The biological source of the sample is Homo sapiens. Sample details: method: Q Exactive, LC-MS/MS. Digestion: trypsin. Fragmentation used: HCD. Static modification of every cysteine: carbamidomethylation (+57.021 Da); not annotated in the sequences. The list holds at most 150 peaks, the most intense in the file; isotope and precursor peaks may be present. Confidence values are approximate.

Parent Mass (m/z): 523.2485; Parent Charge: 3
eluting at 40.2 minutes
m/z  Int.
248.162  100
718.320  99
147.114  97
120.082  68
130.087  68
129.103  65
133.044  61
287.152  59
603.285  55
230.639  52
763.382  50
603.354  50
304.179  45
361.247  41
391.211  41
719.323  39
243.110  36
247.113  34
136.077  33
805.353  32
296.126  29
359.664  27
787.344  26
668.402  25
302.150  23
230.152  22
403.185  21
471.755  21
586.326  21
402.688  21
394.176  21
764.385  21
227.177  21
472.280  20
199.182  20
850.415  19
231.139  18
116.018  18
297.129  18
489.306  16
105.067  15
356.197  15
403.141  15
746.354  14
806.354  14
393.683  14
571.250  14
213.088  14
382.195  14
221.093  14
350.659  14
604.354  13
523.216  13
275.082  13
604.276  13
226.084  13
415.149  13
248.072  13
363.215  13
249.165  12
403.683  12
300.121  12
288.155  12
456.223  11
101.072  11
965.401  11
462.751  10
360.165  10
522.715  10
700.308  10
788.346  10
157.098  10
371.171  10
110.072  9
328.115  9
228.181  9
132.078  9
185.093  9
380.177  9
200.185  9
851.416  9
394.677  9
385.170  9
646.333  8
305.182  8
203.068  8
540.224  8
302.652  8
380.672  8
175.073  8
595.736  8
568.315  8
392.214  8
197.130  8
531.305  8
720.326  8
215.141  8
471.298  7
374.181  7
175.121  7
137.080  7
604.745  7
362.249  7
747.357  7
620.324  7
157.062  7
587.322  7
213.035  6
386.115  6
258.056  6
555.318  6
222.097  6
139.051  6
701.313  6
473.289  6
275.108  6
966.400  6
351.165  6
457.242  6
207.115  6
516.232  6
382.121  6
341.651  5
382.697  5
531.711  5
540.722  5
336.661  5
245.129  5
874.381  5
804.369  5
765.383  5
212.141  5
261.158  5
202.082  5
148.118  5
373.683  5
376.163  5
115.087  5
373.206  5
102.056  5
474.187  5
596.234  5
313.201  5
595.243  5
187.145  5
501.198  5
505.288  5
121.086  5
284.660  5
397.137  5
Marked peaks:
m/z 147.114: y1 +K
m/z 248.162: y2 +T
m/z 361.247: y3 +L
m/z 489.306: y4 +Q
m/z 603.354: y5 +N
m/z 763.382: y6 +C
m/z 382.195: y6++
m/z 850.415: y7 +S
m/z 304.179: b2 +FR
m/z 391.211: b3 +S
m/z 302.150: b5++ +PD
m/z 718.320: b6 +D
m/z 359.664: b6++
m/z 805.353: b7 +S
m/z 403.185: b7++
m/z 129.103: y1-H2O
m/z 130.087: y1-NH3
m/z 230.152: y2-H2O
m/z 471.298: y4-H2O
m/z 472.280: y4-NH3
m/z 586.326: y5-NH3
m/z 746.354: y6-NH3
m/z 373.683: y6-NH3++
m/z 287.152: b2-NH3
m/z 374.181: b3-NH3
m/z 700.308: b6-H2O
m/z 350.659: b6-H2O++
m/z 787.344: b7-H2O
m/z 394.176: b7-H2O++
m/z 474.187: b8-H2O++
m/z 595.243: b10-H2O++
m/z 595.736: b10-NH3++
m/z 363.215: a3
m/z 157.098: internal SP-CO
m/z 175.073: internal DS-CO
m/z 185.093: internal SP
m/z 187.145: internal LT-CO
m/z 197.130: internal LT-H2O
m/z 203.068: internal DS
m/z 213.088: internal PD
m/z 215.141: internal LT
m/z 243.110: internal NQ
m/z 248.072: internal SC
m/z 275.082: internal CN
m/z 300.121: internal SPD
m/z 328.115: internal PDD
m/z 356.197: internal NQL
m/z 403.141: internal CNQ
m/z 415.149: internal SPDD
m/z 456.223: internal RSPD
m/z 457.242: internal NQLT
m/z 101.072: imm Q
m/z 120.082: imm F
m/z 133.044: imm C(cam)
m/z 121.086: imm F isotope
m/z 148.118: y1 isotope
m/z 249.165: y2 isotope
m/z 288.155: b2-NH3 isotope
m/z 302.652: b5++ isotope
m/z 305.182: b2 isotope
m/z 360.165: b6++ isotope
m/z 362.249: y3 isotope
m/z 382.697: y6++ isotope
m/z 392.214: b3 isotope
m/z 394.677: b7-H2O++ isotope
m/z 403.683: b7++ isotope
m/z 596.234: b10-NH3++ isotope
m/z 604.354: y5 isotope
m/z 701.313: b6-H2O isotope
m/z 719.323: b6 isotope
m/z 720.326: b6 2nd isotope
m/z 747.357: y6-NH3 isotope
m/z 764.385: y6 isotope
m/z 765.383: y6 2nd isotope
m/z 788.346: b7-H2O isotope
m/z 806.354: b7 isotope
m/z 851.416: y7 isotope
Proposed peptide: FRSPDDSCNQLTK (prob. 99%)
Modified residues: only the fixed ones
Molecular formula: C64H102N20O24S
Intensity explained: 67%
Protein: Glycogen [starch] synthase, liver (GYS2, P54840)
Organism: Homo sapiens
Residues whose order the peaks leave open: F1-R2, P4-D5